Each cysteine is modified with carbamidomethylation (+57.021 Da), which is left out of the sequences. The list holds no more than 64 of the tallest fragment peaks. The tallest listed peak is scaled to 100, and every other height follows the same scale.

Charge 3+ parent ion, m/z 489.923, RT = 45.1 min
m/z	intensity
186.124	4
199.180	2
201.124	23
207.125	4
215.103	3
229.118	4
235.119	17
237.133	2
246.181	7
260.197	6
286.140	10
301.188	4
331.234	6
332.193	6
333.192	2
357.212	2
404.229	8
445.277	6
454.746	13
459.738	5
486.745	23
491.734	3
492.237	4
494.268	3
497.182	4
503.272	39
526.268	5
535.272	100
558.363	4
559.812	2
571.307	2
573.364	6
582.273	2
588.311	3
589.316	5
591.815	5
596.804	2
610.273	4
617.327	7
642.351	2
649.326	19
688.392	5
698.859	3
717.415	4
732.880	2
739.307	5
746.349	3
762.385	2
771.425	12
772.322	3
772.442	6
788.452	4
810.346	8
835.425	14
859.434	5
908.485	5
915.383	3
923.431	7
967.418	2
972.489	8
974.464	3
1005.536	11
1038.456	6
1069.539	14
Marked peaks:
535.27	y9(2+)
503.27	y9-64(2+)
201.12	internal-DI-28
486.75	y8(2+)
649.33	y11(2+)
235.12	internal-PH
1069.54	y9
835.43	y7
454.75	y8-64(2+)
771.43	y7-64
1005.54	y9-64
286.14	b3
972.49	y8
617.33	y11-64(2+)
331.23	y3
260.20	y2
573.36	y5
739.31	internal-PHM(ox)DIE
688.39	y6
908.49	y8-64
591.82	y10(2+)
526.27	y9-18(2+)
229.12	internal-DI
497.18	internal-PHM(ox)D
207.13	internal-PH-28
215.10	internal-VD
698.86	y12(2+)
559.81	y10-64(2+)
Candidate sequences: {"AVDIPHM(ox)DIEALK": "99%"}
Modified residues: oxidation on M7; Chemical formula: C64H106N16O21S; Monoisotopic mass: 1466.7439 Da; Intensity explained: 73%; Bonds covered: 10 of 12; Taxon: Homo sapiens; Neutral mass: 1466.747 Da

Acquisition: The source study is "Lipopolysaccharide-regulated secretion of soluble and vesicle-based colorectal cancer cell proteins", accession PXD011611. The sample was sourced from Homo sapiens. Digestion protease: trypsin. How were the spectra acquired? On Q Exactive, using HCD.